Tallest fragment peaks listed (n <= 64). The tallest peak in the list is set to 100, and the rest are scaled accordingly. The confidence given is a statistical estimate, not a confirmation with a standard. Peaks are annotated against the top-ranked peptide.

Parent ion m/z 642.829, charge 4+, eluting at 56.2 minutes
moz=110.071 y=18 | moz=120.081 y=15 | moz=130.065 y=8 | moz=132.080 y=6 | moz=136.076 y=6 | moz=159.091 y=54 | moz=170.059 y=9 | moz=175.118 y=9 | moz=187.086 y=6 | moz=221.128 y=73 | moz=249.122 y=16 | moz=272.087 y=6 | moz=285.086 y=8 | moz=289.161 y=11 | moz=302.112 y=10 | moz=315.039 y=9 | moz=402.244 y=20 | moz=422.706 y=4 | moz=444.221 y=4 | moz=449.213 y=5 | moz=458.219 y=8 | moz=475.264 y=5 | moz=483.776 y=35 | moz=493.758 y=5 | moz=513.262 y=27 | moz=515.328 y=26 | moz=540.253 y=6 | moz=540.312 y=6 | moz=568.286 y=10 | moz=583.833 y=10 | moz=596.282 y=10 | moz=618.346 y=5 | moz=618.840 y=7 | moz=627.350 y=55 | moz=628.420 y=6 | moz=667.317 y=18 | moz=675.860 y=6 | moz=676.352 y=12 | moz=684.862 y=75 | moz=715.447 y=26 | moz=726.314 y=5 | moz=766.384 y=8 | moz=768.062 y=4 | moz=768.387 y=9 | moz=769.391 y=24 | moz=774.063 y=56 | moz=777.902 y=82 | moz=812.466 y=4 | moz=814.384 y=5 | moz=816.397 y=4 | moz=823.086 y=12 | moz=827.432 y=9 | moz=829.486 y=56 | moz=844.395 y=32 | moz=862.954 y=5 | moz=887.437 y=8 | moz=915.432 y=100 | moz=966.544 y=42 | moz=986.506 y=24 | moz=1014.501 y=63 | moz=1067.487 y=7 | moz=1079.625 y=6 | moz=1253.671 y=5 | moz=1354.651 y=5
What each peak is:
imm. H: 110.071
imm. F: 120.081
imm. Y: 136.076
imm. W: 159.091
y1: 175.118
a2: 221.128
b2: 249.122
y2: 289.161
int(WD): 302.112
y3: 402.244
b6²⁺: 422.706
b7-H2O²⁺: 449.213
b7²⁺: 458.219
y8-NH3²⁺: 475.264
y8²⁺: 483.776
y4: 515.328
y9²⁺: 540.312
b4: 568.286
y10²⁺: 583.833
int(YRFE): 596.282
y11-H2O²⁺: 618.346
y11-NH3²⁺: 618.840
y11²⁺: 627.350
y12-H2O²⁺: 675.860
y12-NH3²⁺: 676.352
y12²⁺: 684.862
y6: 715.447
y13-NH3²⁺: 769.391
y19³⁺: 774.063
y13²⁺: 777.902
y7-NH3: 812.466
a6: 816.397
y20³⁺: 823.086
y14²⁺: 827.432
y7: 829.486
b6: 844.395
y15²⁺: 862.954
a7: 887.437
b7: 915.432
y8: 966.544
a8: 986.506
b8: 1014.501
y9: 1079.625
Candidate sequences:
#1 TFYRFEAVWDSSLHNSLLLNR: 0.99
PTMs: none; Taxon: Homo sapiens; Observed mass: 2567.287 Da; Residues the ladder does not order: Y3-R4, F5-E6, S16-L17

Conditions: The sample material stems from Homo sapiens. Digest: trypsin. Fragmentation was carried out by HCD.